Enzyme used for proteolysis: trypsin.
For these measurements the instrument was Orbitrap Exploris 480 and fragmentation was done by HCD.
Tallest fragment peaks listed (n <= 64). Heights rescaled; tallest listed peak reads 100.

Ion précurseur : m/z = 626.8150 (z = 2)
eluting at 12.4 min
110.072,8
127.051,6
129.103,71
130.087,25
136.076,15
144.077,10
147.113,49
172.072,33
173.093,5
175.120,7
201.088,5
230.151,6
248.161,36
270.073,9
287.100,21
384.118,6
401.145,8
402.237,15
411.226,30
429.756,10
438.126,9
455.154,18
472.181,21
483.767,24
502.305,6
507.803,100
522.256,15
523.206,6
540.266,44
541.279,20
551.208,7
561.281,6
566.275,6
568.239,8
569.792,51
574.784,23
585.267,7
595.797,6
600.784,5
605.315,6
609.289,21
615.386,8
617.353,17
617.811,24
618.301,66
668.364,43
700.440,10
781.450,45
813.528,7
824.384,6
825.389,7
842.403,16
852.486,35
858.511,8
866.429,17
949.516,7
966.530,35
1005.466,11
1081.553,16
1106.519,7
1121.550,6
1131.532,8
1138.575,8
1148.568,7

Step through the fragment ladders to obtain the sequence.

Precursor at m/z 626.8150 and 2+, hence neutral mass 1251.615 Da.

y series | from C-terminus | start H2O + H+ (19.018):
y1 147.113: +128.095 = K
y2 248.161: +101.048 = T
y3 411.226: +163.065 = Y
y4 540.266: +129.040 = E
y5 668.364: +128.098 = K
y6 781.450: +113.086 = L/I
y7 852.486: +71.036 = A
y8 966.530: +114.044 = N
y9 1081.553: +115.023 = D
y10 1138.575: +57.022 = G
Final y -> MH+: 114.05 = N

b ions read from the N-terminal end; the starting point is a proton (1.007):
b2 172.072: +171.065 = a gap, perhaps G + N
b3 287.100: +115.028 = D
b4 401.145: +114.045 = N
b5 472.181: +71.036 = A
b6 585.267: +113.086 = L/I
b8 842.403: +257.136 = a gap, perhaps A + W, or E + K, or R + T
b9 1005.466: +163.063 = Y
b10 1106.519: +101.053 = T
Whole peptide (MH+, less water) minus the last b ion: 128.09 = K

For the matched peptide, NGDNALKEYTK, the calculated mass is 1251.610 Da. The steps do not tell L from I, so the letters chosen there are not shown by the ladders.

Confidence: very high, 99%
Fragment assignments: {"129.103": "y1-H2O", "130.087": "y1-NH3", "136.076": "Y immonium", "144.077": "a2", "147.113": "y1", "172.072": "b2", "230.151": "y2-H2O", "248.161": "y2", "270.073": "b3-NH3", "287.100": "b3", "384.118": "b4-NH3", "401.145": "b4", "411.226": "y3", "455.154": "b5-NH3", "472.181": "b5", "483.767": "y8++", "522.256": "y4-H2O", "540.266": "y4", "541.279": "y9++", "561.281": "y10-NH3++", "568.239": "b6-NH3", "569.792": "y10++", "585.267": "b6", "617.811": "precursor-H2O++", "618.301": "precursor-NH3++", "668.364": "y5", "781.450": "y6", "842.403": "b8", "852.486": "y7", "966.530": "y8", "1005.466": "b9", "1081.553": "y9", "1106.519": "b10", "1121.550": "y10-NH3", "1138.575": "y10"}